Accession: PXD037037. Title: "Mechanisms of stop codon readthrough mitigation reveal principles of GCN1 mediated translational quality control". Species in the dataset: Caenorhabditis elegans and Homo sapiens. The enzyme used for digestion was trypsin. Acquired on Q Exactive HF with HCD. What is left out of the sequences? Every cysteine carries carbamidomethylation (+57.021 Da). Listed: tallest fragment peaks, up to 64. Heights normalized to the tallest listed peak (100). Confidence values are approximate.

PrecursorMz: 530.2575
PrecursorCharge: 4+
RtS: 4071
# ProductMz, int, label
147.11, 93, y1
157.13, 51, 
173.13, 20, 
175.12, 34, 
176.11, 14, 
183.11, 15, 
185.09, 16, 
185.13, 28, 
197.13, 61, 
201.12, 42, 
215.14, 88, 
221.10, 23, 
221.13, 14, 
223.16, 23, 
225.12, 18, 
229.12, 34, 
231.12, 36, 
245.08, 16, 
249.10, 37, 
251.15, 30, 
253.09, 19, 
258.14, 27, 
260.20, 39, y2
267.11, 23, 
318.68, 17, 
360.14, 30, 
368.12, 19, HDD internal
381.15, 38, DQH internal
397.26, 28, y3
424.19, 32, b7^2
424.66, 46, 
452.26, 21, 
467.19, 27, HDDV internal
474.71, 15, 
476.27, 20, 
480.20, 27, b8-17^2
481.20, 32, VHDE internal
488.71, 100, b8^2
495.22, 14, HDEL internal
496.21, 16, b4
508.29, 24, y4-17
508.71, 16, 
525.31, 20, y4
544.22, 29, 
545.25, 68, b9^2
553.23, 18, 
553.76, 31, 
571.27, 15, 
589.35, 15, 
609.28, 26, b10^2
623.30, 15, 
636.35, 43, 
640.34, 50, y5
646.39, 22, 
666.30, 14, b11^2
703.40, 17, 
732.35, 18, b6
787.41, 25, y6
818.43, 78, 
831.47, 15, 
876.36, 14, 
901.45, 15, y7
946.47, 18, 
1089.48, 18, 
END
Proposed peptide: KHDDVHDELQNFDQHIK
Conf.: 0.99
Calculated mass: 2116.9926 Da | Mass error: +3.9 ppm | Share of listed intensity explained: 38% | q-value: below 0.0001 | Protein match: Spectrin beta chain (unc-70, E0AHA7) | Location: 844-860 | Taxon: Caenorhabditis elegans | Measured neutral mass: 2117.001 Da